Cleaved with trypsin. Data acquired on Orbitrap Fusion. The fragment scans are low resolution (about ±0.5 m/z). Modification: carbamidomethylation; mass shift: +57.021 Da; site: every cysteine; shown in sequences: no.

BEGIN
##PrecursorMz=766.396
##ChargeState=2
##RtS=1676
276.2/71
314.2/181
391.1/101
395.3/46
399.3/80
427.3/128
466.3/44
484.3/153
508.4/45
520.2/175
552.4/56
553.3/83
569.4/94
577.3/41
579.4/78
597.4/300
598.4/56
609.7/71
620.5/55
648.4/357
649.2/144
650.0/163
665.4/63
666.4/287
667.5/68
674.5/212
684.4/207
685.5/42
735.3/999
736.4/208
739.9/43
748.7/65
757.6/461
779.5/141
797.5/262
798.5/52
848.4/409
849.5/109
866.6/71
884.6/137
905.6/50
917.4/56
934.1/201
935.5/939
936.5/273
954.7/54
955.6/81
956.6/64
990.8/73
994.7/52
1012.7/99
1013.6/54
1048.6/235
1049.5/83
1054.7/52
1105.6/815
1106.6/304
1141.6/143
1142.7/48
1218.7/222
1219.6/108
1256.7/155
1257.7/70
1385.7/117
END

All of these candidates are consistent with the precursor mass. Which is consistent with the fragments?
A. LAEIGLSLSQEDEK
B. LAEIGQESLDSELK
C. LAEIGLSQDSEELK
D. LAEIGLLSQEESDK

Option A. b and y ions matched: 24 for A, 10 for B, 14 for C and 15 for D.

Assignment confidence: firm
Interpreted peaks: {"y2": 276.2, "b3": 314.2, "y3": 391.1, "a4": 399.3, "b4": 427.3, "b5-H2O": 466.3, "b5": 484.3, "y4": 520.2, "y10^2": 553.3, "a6": 569.4, "b6-H2O": 579.4, "b6": 597.4, "b6 isotope": 598.4, "y5": 648.4, "y5 isotope": 649.2, "y12-H2O^2": 665.4, "b7-H2O": 666.4, "b7-H2O isotope": 667.5, "y12^2": 674.5, "b7": 684.4, "b7 isotope": 685.5, "y6": 735.3, "y6 isotope": 736.4, "parent-H2O^2": 757.6, "b8-H2O": 779.5, "b8": 797.5, "b8 isotope": 798.5, "y7": 848.4, "y7 isotope": 849.5, "b9-H2O": 866.6, "b9": 884.6, "y8-H2O": 917.4, "y8": 935.5, "y8 isotope": 936.5, "b10-H2O": 994.7, "b10": 1012.7, "b10 isotope": 1013.6, "y9": 1048.6, "y9 isotope": 1049.5, "y10": 1105.6, "y10 isotope": 1106.6, "b11": 1141.6, "b11 isotope": 1142.7, "y11": 1218.7, "y11 isotope": 1219.6, "b12": 1256.7, "b12 isotope": 1257.7, "b13": 1385.7}